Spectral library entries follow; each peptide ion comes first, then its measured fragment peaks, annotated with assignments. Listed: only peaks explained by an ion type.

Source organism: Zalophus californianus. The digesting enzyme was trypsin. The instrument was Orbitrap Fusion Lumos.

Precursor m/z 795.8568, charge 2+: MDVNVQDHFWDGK
147.113 17 y1
159.092 12 imm. W
186.124 27 y2-H2O
187.108 17 y2-NH3
204.135 60 y2
214.120 28 internal VN
215.103 9 internal DV
219.081 25 a2
247.076 100 b2
253.095 6 internal DH
285.135 8 internal HF
319.163 32 y3
329.148 14 internal DVN
346.145 30 b3
381.153 11 internal QDH
400.166 9 internal DHF
460.190 23 b4
505.246 33 y4
559.259 12 b5
566.272 7 y9^2+
586.248 12 internal DHFW
623.294 7 y10^2+
652.315 32 y5
789.376 32 y6
886.380 8 y7-H2O
904.405 27 y7
911.416 10 a8
939.409 10 b8
1014.459 12 y8-H2O
1015.442 27 y8-NH3
1032.465 28 y8
1086.483 8 b9
1131.538 20 y9
1227.558 6 y10-H2O
1228.550 7 y10-NH3
1245.582 26 y10
1387.579 6 b11
1388.594 7 b11 M+1
How sure: very high

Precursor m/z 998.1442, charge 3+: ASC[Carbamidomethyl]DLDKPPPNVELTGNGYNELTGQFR
175.119 32 y1
201.123 12 internal DL-CO
212.103 12 internal PN
215.139 11 internal LT
229.118 16 internal DL
244.129 13 internal DK
276.065 37 internal C[Carbamidomethyl]D
301.096 24 b3-H2O
309.157 13 internal PPN
311.172 11 internal PNV
322.188 20 y2
363.097 27 internal SC[Carbamidomethyl]D
389.149 14 internal C[Carbamidomethyl]DL
406.208 28 internal PPPN
434.133 36 b4
440.213 14 internal PNVE
504.176 28 internal C[Carbamidomethyl]DLD
505.277 28 internal PPPNV
507.267 67 y4
537.264 11 internal PPNVE
547.220 23 b5
608.315 80 y5
634.318 43 internal PPPNVE
662.247 25 b6
721.398 57 y6
790.346 18 b7
832.432 11 y7-H2O
850.439 38 y7
964.483 88 y8
1045.000 18 y19-NH3^2+
1053.516 18 y19^2+
1102.036 14 y20^2+
1127.548 36 y9
1184.569 72 y10
1195.544 27 b11
1281.588 16 y11-NH3
1294.597 15 b12
1298.611 48 y11
1338.609 25 y12-NH3
1355.632 100 y12
1439.661 25 y13-NH3
1456.677 84 y13
1552.736 11 y14-NH3
1569.764 25 y14
1681.780 13 y15-NH3
1698.794 20 y15
How sure: very high

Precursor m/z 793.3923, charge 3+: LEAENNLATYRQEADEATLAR
173.093 6 internal AT
175.119 24 y1
201.088 8 internal EA
215.140 51 a2
243.135 41 b2
314.173 8 b3
531.328 11 y5
630.319 5 y11^2+
660.369 26 y6
711.853 11 y12^2+
762.377 21 y13^2+
797.897 41 y14^2+
798.398 46 y14^2+ M+1
846.434 12 y8
854.439 21 y15^2+
911.461 15 y16^2+
911.963 23 y16^2+ M+1
959.974 8 y17-NH3^2+
968.482 32 y17^2+
968.983 47 y17^2+ M+1
1024.492 11 y18-NH3^2+
1033.002 17 y18^2+
1033.504 33 y18^2+ M+1
1059.508 7 y19-H2O^2+
1060.012 11 y19-NH3^2+
1068.520 60 y19^2+
1069.022 100 y19^2+ M+1
1103.534 9 y10
1124.537 10 y20-NH3^2+
1133.042 13 y20^2+
1133.545 23 y20^2+ M+1
1242.613 5 y11-NH3
1506.720 5 y13-NH3
How sure: very high

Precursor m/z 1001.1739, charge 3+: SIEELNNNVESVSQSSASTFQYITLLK
159.112 11 internal SV-CO
173.128 100 a2
187.107 11 internal SV
187.143 12 y3^2+
201.123 54 b2
215.139 21 internal IT
216.098 41 internal SQ
229.093 20 internal NN
229.118 11 internal VE
259.092 33 internal EE
260.197 30 y2
276.134 18 internal FQ
285.119 14 internal SQS-H2O
303.129 12 internal SQS
330.166 25 b3
372.176 15 internal IEE
373.280 19 y3
439.196 13 internal FQY
441.198 16 b4-H2O
442.204 21 internal NNNV
459.209 49 b4
474.328 68 y4
572.288 16 b5
587.413 28 y5
686.332 11 b6
750.475 35 y6
783.352 14 b7-NH3
800.376 11 b7
878.529 31 y7
897.396 20 b8-NH3
914.421 23 b8
996.459 21 b9-NH3
1013.483 26 b9
1025.598 42 y8
1126.648 26 y9
1127.648 27 y9 M+1
1212.550 14 b11-NH3
1213.678 63 y10
1284.713 34 y11
1371.747 30 y12
1372.751 30 y12 M+1
1458.780 36 y13
1673.865 13 y15
1674.870 19 y15 M+1
How sure: very high